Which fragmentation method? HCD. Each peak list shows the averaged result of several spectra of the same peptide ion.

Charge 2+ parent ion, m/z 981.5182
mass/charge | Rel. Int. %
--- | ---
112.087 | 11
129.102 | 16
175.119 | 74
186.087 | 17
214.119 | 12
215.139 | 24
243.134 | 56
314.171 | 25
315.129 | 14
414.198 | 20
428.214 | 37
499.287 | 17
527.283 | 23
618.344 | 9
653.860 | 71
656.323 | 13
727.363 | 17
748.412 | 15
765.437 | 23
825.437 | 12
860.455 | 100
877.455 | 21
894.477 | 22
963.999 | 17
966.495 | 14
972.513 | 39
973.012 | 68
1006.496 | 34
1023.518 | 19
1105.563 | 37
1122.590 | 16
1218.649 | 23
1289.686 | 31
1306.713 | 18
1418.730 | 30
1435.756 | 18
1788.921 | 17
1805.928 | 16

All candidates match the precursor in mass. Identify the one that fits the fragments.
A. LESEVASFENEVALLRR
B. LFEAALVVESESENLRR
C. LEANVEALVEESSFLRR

LEANVEALVEESSFLRR, option C.

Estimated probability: 99%
Peak identities: 112.087 [immonium R-NH3]; 175.119 [y1]; 186.087 [internal-AN]; 214.119 [internal-NV]; 215.139 [a2]; 243.134 [b2]; 314.171 [b3]; 315.129 [internal-EAN]; 414.198 [internal-EANV]; 428.214 [b4]; 499.287 [a5]; 527.283 [b5]; 618.344 [y10^2]; 653.860 [y11^2]; 656.323 [b6]; 727.363 [b7]; 748.412 [y6-NH3]; 765.437 [y6]; 860.455 [y15^2]; 877.455 [y7-NH3]; 894.477 [y7]; 972.513 [precursor-H2O^2]; 973.012 [precursor-NH3^2]; 1006.496 [y8-NH3]; 1023.518 [y8]; 1105.563 [y9-NH3]; 1122.590 [y9]; 1218.649 [y10-NH3]; 1289.686 [y11-NH3]; 1306.713 [y11]; 1418.730 [y12-NH3]; 1435.756 [y12]